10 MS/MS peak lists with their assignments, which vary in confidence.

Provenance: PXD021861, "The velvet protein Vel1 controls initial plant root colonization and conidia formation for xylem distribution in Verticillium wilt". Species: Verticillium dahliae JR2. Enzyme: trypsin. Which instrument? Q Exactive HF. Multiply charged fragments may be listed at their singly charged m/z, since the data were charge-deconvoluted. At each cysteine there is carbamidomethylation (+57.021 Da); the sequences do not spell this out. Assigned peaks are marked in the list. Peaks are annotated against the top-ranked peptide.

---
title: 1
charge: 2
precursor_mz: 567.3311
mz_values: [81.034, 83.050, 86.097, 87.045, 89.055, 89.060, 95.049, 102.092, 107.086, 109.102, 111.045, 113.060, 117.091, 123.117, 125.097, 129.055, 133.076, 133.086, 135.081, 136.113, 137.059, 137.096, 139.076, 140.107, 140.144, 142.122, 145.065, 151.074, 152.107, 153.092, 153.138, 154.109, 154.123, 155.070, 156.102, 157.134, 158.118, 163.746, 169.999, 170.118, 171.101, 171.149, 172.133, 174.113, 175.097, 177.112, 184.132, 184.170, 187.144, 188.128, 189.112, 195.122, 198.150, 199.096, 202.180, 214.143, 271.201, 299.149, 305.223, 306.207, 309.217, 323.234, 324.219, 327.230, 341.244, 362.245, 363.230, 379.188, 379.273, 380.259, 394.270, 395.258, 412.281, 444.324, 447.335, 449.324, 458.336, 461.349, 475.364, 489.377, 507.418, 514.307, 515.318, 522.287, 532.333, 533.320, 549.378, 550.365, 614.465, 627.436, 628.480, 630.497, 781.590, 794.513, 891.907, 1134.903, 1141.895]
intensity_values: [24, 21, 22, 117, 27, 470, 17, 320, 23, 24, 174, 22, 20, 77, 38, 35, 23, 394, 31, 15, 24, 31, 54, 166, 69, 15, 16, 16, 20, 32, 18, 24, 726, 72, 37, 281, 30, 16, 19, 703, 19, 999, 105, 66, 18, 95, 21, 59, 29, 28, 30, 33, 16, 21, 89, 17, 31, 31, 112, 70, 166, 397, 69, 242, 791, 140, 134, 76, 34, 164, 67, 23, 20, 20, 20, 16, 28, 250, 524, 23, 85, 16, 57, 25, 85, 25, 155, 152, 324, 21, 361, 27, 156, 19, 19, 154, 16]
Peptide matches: not identified
Precursor neutral mass: 1132.648 Da

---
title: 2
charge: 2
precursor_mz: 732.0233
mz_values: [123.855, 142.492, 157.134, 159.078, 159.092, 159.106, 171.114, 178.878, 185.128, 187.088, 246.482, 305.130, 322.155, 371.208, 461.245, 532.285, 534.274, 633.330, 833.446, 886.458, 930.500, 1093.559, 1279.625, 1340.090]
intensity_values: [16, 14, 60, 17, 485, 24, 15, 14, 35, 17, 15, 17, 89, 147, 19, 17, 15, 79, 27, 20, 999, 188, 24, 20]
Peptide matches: unidentified
Precursor neutral mass: 1462.032 Da

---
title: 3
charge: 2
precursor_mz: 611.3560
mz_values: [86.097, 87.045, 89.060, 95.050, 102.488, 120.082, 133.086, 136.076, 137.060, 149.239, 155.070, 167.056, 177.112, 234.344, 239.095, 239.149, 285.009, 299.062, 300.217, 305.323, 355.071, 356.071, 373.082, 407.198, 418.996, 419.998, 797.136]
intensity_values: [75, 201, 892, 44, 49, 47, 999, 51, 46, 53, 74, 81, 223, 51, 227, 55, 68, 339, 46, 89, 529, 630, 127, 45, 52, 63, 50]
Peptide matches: no reliable match
Precursor neutral mass: 1220.697 Da

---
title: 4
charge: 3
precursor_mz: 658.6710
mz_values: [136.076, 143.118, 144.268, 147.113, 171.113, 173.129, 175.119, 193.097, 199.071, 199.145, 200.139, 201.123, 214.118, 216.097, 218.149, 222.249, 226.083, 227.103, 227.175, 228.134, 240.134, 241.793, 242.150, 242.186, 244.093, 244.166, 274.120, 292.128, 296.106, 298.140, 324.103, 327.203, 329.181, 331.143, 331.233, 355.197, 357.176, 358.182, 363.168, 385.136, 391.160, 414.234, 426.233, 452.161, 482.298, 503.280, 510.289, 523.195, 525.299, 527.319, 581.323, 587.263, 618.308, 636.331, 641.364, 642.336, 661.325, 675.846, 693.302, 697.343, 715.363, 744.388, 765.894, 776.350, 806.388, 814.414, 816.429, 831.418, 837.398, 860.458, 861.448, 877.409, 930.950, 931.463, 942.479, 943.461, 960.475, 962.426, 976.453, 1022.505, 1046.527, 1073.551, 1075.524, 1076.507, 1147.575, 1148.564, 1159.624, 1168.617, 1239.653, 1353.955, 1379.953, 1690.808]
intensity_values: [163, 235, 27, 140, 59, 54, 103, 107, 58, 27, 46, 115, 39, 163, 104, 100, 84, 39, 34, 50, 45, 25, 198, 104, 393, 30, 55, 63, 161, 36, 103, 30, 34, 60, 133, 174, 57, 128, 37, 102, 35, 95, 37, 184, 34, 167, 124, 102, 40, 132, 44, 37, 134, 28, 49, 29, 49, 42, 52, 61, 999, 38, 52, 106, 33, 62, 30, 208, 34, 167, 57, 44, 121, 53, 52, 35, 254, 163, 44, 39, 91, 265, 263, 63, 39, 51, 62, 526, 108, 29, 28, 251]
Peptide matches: not identified
Precursor neutral mass: 1972.991 Da

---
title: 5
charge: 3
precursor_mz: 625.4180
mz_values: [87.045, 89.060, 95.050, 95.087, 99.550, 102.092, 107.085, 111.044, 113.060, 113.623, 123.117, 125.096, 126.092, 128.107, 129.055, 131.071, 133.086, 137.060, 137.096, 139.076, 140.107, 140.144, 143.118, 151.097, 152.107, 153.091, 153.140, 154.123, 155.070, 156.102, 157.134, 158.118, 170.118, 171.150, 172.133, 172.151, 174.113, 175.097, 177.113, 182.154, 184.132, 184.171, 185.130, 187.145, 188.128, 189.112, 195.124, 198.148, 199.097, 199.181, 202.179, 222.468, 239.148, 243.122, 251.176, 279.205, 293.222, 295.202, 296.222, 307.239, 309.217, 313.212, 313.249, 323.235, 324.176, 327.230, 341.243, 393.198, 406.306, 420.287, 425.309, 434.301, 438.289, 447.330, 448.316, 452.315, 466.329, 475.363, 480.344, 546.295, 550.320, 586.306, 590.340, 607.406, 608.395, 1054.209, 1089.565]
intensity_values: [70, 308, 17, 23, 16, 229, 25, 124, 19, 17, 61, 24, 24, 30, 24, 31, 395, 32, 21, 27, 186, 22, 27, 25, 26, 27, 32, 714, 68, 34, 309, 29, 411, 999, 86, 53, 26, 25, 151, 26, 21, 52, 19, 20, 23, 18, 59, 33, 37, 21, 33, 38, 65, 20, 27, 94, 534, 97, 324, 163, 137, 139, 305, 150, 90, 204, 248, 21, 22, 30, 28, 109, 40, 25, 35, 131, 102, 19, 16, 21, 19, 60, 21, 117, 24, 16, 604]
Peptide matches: unknown
Precursor neutral mass: 1873.232 Da

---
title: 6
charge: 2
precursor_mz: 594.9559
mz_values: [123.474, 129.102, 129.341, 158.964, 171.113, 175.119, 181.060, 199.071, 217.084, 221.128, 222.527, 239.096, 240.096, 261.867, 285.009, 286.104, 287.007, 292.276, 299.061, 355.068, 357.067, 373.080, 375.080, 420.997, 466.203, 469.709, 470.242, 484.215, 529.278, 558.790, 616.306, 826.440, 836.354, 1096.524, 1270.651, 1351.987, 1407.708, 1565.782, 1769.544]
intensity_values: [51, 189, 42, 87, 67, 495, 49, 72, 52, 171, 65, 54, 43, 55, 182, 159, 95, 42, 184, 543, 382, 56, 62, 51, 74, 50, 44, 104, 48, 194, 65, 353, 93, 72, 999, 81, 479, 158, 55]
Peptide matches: not identified
Precursor neutral mass: 1187.897 Da

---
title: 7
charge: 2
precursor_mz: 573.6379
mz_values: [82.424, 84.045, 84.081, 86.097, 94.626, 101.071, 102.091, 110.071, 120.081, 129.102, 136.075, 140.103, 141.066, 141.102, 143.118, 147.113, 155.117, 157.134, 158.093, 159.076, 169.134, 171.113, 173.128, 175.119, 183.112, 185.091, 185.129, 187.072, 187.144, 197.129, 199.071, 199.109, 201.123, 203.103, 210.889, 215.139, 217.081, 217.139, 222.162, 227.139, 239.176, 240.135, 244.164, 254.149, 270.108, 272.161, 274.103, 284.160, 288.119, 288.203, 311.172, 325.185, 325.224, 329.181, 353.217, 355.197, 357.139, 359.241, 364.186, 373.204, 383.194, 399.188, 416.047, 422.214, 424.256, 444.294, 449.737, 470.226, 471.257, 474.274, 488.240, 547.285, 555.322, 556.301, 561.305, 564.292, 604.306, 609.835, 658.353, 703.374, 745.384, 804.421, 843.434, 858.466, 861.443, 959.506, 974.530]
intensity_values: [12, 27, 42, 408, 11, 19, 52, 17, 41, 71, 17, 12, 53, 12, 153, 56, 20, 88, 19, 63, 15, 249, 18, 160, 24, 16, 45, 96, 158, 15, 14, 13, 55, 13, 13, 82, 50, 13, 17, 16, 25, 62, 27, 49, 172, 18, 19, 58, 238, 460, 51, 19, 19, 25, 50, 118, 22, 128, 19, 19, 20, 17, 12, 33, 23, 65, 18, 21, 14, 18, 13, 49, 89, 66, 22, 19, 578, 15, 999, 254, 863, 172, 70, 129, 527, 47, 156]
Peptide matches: unknown
Precursor neutral mass: 1145.261 Da

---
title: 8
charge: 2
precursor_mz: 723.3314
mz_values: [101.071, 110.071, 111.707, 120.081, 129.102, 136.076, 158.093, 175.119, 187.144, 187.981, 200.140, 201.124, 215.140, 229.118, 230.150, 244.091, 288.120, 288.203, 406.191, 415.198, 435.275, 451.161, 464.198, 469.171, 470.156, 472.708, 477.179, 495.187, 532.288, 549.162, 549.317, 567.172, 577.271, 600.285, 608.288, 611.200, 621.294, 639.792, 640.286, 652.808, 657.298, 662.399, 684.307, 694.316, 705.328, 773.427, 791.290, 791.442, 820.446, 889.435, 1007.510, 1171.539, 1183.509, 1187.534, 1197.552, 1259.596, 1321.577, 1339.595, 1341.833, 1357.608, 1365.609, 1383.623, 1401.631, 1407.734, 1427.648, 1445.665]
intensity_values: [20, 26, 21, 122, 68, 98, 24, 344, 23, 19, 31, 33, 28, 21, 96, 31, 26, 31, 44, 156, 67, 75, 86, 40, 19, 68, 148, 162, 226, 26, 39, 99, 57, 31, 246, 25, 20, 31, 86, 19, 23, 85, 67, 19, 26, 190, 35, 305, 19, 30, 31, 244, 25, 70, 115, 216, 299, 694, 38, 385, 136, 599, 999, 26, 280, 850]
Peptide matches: unknown
Precursor neutral mass: 1444.648 Da

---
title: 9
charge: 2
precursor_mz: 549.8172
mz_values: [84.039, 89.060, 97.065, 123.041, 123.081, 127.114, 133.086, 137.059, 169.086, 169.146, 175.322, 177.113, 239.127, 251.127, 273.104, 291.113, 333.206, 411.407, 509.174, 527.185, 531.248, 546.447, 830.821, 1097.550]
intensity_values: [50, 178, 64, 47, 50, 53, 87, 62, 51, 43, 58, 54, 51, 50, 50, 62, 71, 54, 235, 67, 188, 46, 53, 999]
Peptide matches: not identified
Precursor neutral mass: 1097.620 Da

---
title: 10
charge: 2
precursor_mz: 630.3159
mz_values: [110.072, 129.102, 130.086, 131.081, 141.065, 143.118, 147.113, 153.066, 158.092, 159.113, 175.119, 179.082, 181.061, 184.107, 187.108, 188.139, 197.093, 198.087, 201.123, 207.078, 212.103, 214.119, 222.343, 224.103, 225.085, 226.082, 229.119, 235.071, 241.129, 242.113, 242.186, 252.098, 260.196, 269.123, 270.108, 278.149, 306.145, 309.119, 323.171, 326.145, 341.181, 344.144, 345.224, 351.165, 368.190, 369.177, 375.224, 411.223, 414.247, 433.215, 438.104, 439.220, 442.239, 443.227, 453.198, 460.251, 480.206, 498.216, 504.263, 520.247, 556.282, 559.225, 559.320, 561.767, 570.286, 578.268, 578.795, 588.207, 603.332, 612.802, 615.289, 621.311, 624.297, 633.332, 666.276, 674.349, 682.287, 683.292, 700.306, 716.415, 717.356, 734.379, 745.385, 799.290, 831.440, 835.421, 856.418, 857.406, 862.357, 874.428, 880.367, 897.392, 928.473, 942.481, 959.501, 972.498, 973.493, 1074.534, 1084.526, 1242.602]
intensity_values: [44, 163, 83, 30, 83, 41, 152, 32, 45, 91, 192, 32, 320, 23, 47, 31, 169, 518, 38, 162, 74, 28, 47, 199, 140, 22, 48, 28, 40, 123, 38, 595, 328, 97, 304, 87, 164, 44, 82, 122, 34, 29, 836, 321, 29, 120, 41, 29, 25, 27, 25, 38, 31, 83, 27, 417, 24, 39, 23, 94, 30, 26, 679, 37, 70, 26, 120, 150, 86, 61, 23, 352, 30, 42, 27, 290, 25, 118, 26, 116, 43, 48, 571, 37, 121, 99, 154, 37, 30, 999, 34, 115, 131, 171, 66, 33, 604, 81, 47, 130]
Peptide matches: not identified
Precursor neutral mass: 1258.617 Da